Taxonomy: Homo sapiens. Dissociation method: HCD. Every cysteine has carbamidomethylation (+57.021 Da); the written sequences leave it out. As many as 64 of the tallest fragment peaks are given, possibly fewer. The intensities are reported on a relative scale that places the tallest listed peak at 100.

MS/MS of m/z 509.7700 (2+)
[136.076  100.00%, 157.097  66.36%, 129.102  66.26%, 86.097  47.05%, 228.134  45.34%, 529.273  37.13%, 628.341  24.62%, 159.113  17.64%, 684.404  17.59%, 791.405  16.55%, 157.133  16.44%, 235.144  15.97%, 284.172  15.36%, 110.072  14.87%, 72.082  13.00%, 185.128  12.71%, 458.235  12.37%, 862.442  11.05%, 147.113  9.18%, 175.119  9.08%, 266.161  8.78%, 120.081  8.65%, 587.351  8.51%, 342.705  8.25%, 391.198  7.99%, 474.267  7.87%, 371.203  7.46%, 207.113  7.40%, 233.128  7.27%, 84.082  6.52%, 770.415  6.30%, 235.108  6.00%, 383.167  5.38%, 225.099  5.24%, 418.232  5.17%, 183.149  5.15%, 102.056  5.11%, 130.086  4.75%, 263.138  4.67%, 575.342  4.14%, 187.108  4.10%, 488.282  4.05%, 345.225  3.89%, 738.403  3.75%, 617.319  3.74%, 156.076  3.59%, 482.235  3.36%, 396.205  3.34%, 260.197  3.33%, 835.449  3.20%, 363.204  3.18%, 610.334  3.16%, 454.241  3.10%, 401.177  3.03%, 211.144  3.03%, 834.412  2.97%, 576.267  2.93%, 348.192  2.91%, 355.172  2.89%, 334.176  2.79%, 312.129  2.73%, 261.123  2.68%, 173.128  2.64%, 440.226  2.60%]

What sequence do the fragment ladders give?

For precursor m/z 509.7700 and charge 2+: neutral mass 1017.525 Da.

y ions read from the C-terminal end; the starting point is water plus a proton (19.018):
y1 147.113: +128.095 = K
y2 284.172: +137.059 = H
y3 371.203: +87.031 = S
y4 458.235: +87.032 = S
y5 529.273: +71.038 = A
y6 628.341: +99.068 = V
y7 791.405: +163.064 = Y
y8 862.442: +71.037 = A
End of the y ladder to MH+: 156.09 = a gap consistent with R, or G + V

b series, read from the N-terminus, starting from a proton (1.007):
b 157.097: +156.090 = a gap consistent with R, or G + V
b 228.134: +71.037 = A
b 391.198: +163.064 = Y

These singly charged ions give only part of the sequence: (156.090 Da)AYVASSHK.

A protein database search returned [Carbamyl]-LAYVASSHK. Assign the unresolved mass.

156.090 Da is [Carbamyl]-L, whose residues add up to 156.090.
The whole peptide comes to 1017.524 Da, against 1017.525 measured.

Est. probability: 99%
What each peak is: imm. Y = 136.076 | b1 = 157.097 | a1 = 129.102 | imm. L/I = 86.097 | b2 = 228.134 | y5 = 529.273 | y6 = 628.341 | y7 = 791.405 | internal YV-28 = 235.144 | y2 = 284.172 | imm. H = 110.072 | imm. V = 72.082 | y4 = 458.235 | y8 = 862.442 | y1 = 147.113 | y2-18 = 266.161 | b3 = 391.198 | y3 = 371.203 | internal AY-28 = 207.113 | imm. K-17 = 84.082 | internal AY = 235.108 | internal ASSH = 383.167 | internal SH = 225.099 | y1-17 = 130.086 | internal YV = 263.138 | y7(2+) = 396.205 | a3 = 363.204 | y6-18 = 610.334 | internal AYV = 334.176 | internal SSH = 312.129 | y4-18 = 440.226